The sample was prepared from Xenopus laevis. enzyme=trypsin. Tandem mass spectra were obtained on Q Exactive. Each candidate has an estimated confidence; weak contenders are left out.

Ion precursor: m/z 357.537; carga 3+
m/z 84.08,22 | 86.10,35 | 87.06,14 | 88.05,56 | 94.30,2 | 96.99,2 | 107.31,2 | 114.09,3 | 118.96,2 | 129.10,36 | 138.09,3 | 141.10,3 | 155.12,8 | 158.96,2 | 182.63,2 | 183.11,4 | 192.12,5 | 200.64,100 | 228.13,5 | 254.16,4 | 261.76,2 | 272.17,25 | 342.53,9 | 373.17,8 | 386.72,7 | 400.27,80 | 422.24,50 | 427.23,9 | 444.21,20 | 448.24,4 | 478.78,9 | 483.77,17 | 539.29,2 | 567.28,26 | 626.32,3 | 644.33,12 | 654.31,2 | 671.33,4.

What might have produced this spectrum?
NIAKEDPRK
Estimated probability: 0.99
Alternative assignments: n/a

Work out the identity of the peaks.
400.27 [y3], 200.64 [y3++], 644.33 [y5], 386.72 [y6++], 422.24 [y7++], 478.78 [y8++], 228.13 [b2], 671.33 [b6], 129.10 [y1-H2O], 192.12 [y3-NH3++], 626.32 [y5-H2O], 539.29 [b5-NH3], 654.31 [b6-NH3], 87.06 [a1], 254.16 [internal PR], 373.17 [internal KED], 444.21 [internal AKED], 84.08 [K-NH3 immonium], 86.10 [L/I immonium]

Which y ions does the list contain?
y3, y5, y6, y7 and y8.

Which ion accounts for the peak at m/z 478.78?
The ion at m/z 478.78 is y8++, corresponding to the last 8 residues (IAKEDPRK), charge 2+.

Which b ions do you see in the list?
b2 and b6.

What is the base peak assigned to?
The ion y3++ accounts for m/z 200.64: the last 3 residues (PRK), charge 2+.